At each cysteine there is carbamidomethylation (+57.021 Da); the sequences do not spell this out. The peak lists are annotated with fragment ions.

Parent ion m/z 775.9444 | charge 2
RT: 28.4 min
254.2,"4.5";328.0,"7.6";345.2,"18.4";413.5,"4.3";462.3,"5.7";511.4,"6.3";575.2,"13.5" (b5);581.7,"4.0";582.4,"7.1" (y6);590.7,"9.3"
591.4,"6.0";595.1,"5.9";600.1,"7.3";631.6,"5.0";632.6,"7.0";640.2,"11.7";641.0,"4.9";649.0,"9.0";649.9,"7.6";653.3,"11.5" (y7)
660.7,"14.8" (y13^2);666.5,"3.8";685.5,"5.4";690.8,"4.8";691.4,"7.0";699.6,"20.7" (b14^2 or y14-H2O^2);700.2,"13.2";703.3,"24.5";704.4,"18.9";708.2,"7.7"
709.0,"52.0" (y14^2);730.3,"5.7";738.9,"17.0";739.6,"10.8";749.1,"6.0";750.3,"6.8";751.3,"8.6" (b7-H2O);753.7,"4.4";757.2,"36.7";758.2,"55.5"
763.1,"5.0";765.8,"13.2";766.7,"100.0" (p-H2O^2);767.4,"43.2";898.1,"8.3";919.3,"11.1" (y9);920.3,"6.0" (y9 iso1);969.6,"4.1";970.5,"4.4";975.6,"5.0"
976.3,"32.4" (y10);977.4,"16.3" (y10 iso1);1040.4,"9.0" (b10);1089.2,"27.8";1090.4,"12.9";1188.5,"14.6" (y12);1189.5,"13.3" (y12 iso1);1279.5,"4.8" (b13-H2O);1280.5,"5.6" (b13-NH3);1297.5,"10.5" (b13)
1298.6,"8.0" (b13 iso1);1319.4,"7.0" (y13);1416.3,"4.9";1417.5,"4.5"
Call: K(+6)PMVLGHEAAGTVTK(+6), probability 99%
PTMs: a heavy SILAC label on K1 and a heavy SILAC label on K15
Explained intensity: 43%
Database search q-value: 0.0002
Protein: Sorbitol dehydrogenase (Sord, Q64442)
Residues: 64-78
Residues whose order the peaks leave open: V4-L5, H7-E8, G11-V13, T14-K15

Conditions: The sample was sourced from Mus musculus. Sample conditions: strain: TtT/GF; material: cultured cells; silac mix: vehicle (light) and SB431542 TGFβ receptor I inhibitor (heavy); fraction: fraction 22. Digestion was done with trypsin. Measurements were performed with LTQ Orbitrap as the instrument. Fragment masses are of low resolution, good to about 0.5 m/z.